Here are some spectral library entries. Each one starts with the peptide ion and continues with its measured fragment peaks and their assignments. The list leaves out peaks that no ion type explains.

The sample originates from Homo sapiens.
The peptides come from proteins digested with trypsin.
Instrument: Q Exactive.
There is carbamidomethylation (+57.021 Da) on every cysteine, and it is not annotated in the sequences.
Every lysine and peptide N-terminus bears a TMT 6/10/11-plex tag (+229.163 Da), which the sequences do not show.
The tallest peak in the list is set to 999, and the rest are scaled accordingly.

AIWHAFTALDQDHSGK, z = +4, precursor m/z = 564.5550
110.071	999	immonium H
111.073	33	immonium H iso1
120.081	175	immonium F
145.097	36	internal TA-CO
159.091	117	immonium W
173.092	60	internal TA
191.118	70	internal AF-CO
209.103	46	internal HA
219.113	62	internal AF
225.098	55	internal HS
230.170	329	tag ion
244.093	38	internal DQ
253.093	49	internal DH
273.212	74	a1
301.207	340	b1
302.150	145	internal AFT-H2O
320.160	77	internal AFT
320.192	81	y4-H2O++
376.275	174	y1
386.296	138	a2
414.291	495	b2
433.297	304	y2
520.329	598	y3
572.375	91	a3
600.371	342	b3
639.376	44	y4-H2O
657.388	288	y4
709.435	829	a4
719.424	82	b4-H2O
737.430	421	b4
772.415	89	y5
808.467	203	b5
883.450	87	y6-NH3
900.474	33	y6
1015.501	107	y7
1038.571	120	b7-H2O
1109.608	43	b8-H2O
ID confidence: 99%

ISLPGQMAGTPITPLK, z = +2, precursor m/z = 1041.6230
101.071	48	immonium Q
104.053	18	immonium M
155.082	33	internal PG
183.149	100	internal LP-CO
186.087	22	internal GQ
199.108	27	internal TP
211.144	61	internal LP
215.139	27	internal IT
230.170	999	tag ion
260.106	21	internal QM
283.140	317	internal PGQ
294.181	40	internal TPI-H2O
312.192	63	internal TPI
315.260	288	a1
343.254	408	b1
376.276	370	y1
402.292	132	a2
412.276	141	b2-H2O
414.180	62	internal PGQM
430.286	783	b2
485.217	36	internal PGQMA
489.360	64	y2
515.375	221	a3
525.360	90	b3-H2O
543.370	305	b3
586.412	466	y3
669.447	20	y4-H2O
687.459	142	y4
697.445	61	b5
797.507	65	a6
825.503	129	b6
897.597	97	y6
956.543	44	b7
1084.601	21	b9
1185.646	21	b10
ID confidence: 99%